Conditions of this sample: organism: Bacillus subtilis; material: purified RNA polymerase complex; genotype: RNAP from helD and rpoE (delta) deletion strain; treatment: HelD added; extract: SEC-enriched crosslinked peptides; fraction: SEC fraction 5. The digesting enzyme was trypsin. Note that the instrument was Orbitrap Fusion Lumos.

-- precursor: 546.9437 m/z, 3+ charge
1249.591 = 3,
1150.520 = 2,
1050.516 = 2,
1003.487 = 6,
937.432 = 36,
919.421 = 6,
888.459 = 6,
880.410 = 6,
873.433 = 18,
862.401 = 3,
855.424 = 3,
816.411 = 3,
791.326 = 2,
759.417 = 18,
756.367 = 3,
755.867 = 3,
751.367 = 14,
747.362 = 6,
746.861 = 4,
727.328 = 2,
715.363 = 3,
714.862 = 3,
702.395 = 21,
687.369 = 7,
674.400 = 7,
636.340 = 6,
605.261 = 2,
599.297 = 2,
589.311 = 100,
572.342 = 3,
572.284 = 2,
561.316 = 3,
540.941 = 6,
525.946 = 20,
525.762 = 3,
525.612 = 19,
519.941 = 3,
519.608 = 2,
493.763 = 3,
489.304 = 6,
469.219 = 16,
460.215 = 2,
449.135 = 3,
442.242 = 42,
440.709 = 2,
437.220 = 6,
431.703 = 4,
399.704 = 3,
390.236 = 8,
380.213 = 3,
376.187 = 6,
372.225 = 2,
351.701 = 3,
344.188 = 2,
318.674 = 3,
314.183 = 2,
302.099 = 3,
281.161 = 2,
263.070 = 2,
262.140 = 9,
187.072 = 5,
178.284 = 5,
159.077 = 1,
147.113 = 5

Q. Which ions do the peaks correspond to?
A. 147.113 -> y1, 262.140 -> y2, 390.236 -> y3, 489.304 -> y4, 636.340 -> y5, 318.674 -> y5++, 751.367 -> y6, 376.187 -> y6++, 880.410 -> y7, 440.709 -> y7++, 937.432 -> y8, 469.219 -> y8++, 1050.516 -> y9, 525.762 -> y9++, 599.297 -> y10++, 442.242 -> b4, 589.311 -> b5, 702.395 -> b6, 351.701 -> b6++, 759.417 -> b7, 380.213 -> b7++, 888.459 -> b8, 1003.487 -> b9, 1150.520 -> b10, 1249.591 -> b11, 746.861 -> b13++, 372.225 -> y3-H2O, 572.342 -> y5-CH4SO, 687.369 -> y6-CH4SO, 344.188 -> y6-CH4SO++, 816.411 -> y7-CH4SO, 862.401 -> y7-H2O, 431.703 -> y7-H2O++, 873.433 -> y8-CH4SO, 919.421 -> y8-H2O, 437.220 -> y8-CH4SO++, 460.215 -> y8-H2O++, 493.763 -> y9-CH4SO++, 572.284 -> b5-NH3, 561.316 -> a5, 674.400 -> a6, 525.612 -> p-CH4SO+++, 540.941 -> p-H2O+++, 159.077 -> internal-GE-CO, 187.072 -> internal-GE, 263.070 -> internal-DM[+15.9949], 302.099 -> internal-GED, 449.135 -> internal-GEDM[+15.9949], 525.946 -> p-CH4SO+++ isotope, 747.362 -> b13++ isotope

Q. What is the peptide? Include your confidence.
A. RLGDFLGEDM[+15.9949]VKDK
Match probability: 99%
Alternative assignments: -